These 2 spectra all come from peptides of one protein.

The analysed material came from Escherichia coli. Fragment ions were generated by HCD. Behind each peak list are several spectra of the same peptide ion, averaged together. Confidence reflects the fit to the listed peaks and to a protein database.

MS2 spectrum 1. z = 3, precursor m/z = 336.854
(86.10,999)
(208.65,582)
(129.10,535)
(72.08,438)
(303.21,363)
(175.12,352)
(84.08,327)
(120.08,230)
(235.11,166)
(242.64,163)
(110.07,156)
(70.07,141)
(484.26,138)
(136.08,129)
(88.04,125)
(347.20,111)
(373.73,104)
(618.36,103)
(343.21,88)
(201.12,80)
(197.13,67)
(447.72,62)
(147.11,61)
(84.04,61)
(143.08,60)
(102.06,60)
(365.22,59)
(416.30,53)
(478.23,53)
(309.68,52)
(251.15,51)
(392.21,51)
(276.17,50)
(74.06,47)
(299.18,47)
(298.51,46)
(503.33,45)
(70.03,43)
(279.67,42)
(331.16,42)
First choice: DFKSDIKR
Estimated confidence: 0.99
Alternatives: none
Peak labels: {"84.08": "K-NH3 immonium", "86.10": "L/I immonium", "88.04": "a1", "120.08": "F immonium", "175.12": "y1", "208.65": "y3++", "235.11": "a2", "276.17": "int(FK)", "298.51": "y7+++", "303.21": "y2", "309.68": "y5++", "331.16": "int(KSD)", "365.22": "y6-NH3++", "373.73": "y6++", "416.30": "y3", "478.23": "b4", "618.36": "y5"}

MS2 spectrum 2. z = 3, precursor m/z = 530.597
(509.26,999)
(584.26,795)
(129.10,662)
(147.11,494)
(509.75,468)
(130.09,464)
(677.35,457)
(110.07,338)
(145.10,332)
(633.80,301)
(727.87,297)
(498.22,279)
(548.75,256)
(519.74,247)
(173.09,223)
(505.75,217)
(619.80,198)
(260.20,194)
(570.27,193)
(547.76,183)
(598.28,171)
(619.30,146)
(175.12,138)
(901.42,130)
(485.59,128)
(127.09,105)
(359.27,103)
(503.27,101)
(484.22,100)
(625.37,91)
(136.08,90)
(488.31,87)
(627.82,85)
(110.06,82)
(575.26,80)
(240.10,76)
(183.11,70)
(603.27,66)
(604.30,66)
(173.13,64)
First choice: ATVM(+15.99)RETC(+57.02)HEVLK
Estimated confidence: 0.99
Alternatives: none
Peak labels: {"110.07": "H immonium", "129.10": "y1-H2O", "130.09": "y1-NH3", "145.10": "a2", "147.11": "y1", "173.09": "b2", "260.20": "y2", "359.27": "y3", "488.31": "y4", "509.26": "precursor-CH4SO+++", "625.37": "y5", "901.42": "b8-CH4SO"}

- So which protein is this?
  Citrate synthase (gltA, P0ABH7).

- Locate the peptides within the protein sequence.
  ATVMRETCHEVLK (316-328), DFKSDIKR (420-427).

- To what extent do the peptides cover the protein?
  The sequence coverage is 21 of 427 residues, equal to 5%.